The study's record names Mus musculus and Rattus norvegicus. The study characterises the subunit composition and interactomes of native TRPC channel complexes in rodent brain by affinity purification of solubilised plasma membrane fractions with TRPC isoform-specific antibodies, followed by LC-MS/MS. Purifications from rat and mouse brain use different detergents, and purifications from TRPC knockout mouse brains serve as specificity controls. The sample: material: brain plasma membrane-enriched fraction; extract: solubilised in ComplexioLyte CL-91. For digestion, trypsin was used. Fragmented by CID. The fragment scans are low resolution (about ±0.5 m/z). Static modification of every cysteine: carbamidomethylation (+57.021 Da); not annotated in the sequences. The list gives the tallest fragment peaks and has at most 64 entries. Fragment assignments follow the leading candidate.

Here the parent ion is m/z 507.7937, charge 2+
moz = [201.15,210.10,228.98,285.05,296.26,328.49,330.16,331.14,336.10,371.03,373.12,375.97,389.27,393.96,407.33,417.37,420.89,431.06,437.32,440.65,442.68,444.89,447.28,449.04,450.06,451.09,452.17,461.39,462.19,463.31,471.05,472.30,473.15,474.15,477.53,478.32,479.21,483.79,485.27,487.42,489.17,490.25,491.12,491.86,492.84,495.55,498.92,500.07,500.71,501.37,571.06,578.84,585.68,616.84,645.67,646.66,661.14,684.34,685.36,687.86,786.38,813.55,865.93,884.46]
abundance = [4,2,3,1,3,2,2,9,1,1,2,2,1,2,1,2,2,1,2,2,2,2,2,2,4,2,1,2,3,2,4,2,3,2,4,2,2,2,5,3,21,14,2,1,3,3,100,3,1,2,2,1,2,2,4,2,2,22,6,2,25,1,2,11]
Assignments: 331.14 is y2, 786.38 is y6, 228.98 is b2, 571.06 is b5, 684.34 is b6, 201.15 is a2, 498.92 is parent-H2O++, 685.36 is b6 13C
ID: [+27.9949]-EAVSRIRR
P(correct): 0.30
Lower-ranked matches: none of these (confidence 0.70)